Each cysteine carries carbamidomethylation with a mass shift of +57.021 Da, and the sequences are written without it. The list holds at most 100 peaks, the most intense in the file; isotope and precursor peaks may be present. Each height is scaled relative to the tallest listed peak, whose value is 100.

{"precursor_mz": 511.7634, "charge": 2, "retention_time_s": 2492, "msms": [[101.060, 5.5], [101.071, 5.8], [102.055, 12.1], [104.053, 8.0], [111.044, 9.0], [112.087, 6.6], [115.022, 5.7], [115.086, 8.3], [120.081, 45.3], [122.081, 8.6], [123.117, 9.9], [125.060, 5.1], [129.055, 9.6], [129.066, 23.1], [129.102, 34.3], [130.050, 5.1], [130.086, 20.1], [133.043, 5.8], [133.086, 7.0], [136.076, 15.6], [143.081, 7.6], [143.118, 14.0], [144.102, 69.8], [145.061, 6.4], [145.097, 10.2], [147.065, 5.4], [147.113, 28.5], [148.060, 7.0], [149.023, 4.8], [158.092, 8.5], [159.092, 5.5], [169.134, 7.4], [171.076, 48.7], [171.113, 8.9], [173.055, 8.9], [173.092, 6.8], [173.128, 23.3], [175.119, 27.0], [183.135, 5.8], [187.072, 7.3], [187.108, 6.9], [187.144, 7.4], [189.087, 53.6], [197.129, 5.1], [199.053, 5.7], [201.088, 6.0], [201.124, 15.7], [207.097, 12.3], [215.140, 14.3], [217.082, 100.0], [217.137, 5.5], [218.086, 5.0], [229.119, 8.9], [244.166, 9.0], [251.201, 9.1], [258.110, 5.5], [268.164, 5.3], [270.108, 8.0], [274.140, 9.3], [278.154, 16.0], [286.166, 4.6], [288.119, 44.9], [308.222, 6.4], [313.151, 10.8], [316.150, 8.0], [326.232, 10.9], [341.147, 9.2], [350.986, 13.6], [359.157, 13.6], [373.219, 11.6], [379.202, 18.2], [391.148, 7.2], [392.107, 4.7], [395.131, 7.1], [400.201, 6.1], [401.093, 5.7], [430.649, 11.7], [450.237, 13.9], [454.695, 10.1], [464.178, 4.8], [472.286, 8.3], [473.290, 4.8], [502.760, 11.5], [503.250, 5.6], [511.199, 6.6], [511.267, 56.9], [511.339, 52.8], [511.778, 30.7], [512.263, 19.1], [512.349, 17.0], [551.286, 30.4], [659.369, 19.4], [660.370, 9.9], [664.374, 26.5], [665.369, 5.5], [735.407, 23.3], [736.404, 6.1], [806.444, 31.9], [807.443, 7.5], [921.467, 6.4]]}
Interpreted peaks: [(147.113, "y1"), (278.154, "y2"), (379.202, "y3"), (450.237, "y4"), (551.286, "y5"), (664.374, "y6"), (735.407, "y7"), (806.444, "y8"), (921.467, "y9"), (217.082, "b2"), (288.119, "b3"), (359.157, "b4"), (129.102, "y1-H2O"), (130.086, "y1-NH3"), (270.108, "b3-H2O"), (341.147, "b4-H2O"), (189.087, "a2"), (502.760, "precursor-H2O++"), (503.250, "precursor-NH3++"), (258.110, "internal DAA"), (274.140, "internal TAT"), (104.053, "imm M"), (218.086, "b2 13C"), (736.404, "y7 13C"), (807.443, "y8 13C")]
Candidates:
- TDAAITATMK | confident, 99%
Calculated monoisotopic mass: 1021.5114 Da; Intensity explained: 36%; Cleavages seen: 9 of 9; Species: Salmo salar; Measured neutral mass: 1021.512 Da; Stretches of unproven order: none

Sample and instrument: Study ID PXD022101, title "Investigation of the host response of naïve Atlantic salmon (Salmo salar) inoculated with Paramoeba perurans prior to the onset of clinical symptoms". Sample from Salmo salar. The sample: material: blood serum. Enzymatic digestion was performed using trypsin. For these measurements the instrument was Q Exactive and fragmentation was done by HCD.